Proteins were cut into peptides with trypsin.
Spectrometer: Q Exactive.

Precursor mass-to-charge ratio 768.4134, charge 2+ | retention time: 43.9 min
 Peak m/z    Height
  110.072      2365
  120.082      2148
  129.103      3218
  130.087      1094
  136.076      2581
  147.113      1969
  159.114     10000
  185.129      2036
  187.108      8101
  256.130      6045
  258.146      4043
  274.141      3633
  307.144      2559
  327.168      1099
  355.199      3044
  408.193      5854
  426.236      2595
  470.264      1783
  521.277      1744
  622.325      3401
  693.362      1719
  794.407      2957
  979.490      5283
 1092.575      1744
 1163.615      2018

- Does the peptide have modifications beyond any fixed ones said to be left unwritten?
  Yes. What should be reported: carbamidomethylation on C14.

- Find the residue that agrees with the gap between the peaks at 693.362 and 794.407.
  A difference of 101.045 is observed; it matches threonine (T), residue mass 101.048.

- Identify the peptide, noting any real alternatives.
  {"SVSVALGQTATITC[Carbamidomethyl]K": "confident, 99%"}

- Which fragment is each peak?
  {"a2": 159.114, "b2": 187.108, "b3-H2O": 256.130, "y3": 408.193, "y9": 979.490, "internal SVA": 258.146, "b3": 274.141, "y5": 622.325, "y1-H2O": 129.103, "b4-H2O": 355.199, "y7": 794.407, "b5-H2O": 426.236, "y2": 307.144, "internal AL": 185.129, "y11": 1163.615, "y1": 147.113, "y4": 521.277, "y10": 1092.575, "y6": 693.362, "y1-NH3": 130.087}

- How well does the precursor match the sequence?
  Against the calculated m/z of 768.4085, the error is +6.3 ppm.

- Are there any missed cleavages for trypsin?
  None present.